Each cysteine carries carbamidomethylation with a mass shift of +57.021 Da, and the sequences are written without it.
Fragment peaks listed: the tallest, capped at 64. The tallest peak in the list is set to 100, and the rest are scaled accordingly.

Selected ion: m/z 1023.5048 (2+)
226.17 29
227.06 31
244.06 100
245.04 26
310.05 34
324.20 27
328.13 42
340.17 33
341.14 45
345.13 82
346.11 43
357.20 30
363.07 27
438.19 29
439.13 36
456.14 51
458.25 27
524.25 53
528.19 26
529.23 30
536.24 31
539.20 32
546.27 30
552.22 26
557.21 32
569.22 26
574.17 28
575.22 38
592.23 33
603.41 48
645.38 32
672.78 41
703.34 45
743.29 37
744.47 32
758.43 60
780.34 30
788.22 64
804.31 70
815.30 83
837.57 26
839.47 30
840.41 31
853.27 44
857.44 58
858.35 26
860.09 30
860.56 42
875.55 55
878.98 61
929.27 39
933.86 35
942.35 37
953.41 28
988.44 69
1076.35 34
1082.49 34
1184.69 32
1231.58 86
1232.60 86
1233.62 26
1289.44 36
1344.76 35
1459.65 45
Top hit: ETDQLDLPENFSQTALPK
Estimated confidence: high, 90%
Precursor mass error: -0.1 ppm; Intensity explained: 21%; Species: Trichodesmium erythraeum; Observed mass: 2044.995 Da; Order not shown by the fragments: E1-L5, P8-Q13, T14-A15, P17-K18
Ions assigned:
y2-18: 226.17
y2: 244.06
y3: 357.20
b4-18: 456.14
y5: 529.23
b5-18: 569.22
y12^2: 672.78
b7: 815.30
y11: 1231.58
y12: 1344.76
y13: 1459.65

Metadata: Sampled organism(s): Trichodesmium erythraeum IMS101. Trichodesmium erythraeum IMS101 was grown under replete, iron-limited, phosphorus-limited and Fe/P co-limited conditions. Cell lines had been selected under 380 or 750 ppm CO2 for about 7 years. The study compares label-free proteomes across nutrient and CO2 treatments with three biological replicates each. Sample details: strain: IMS101. Proteolysis was carried out with trypsin. Instrument for these spectra: Orbitrap Fusion. Expect fragment mass errors of up to 0.5 m/z.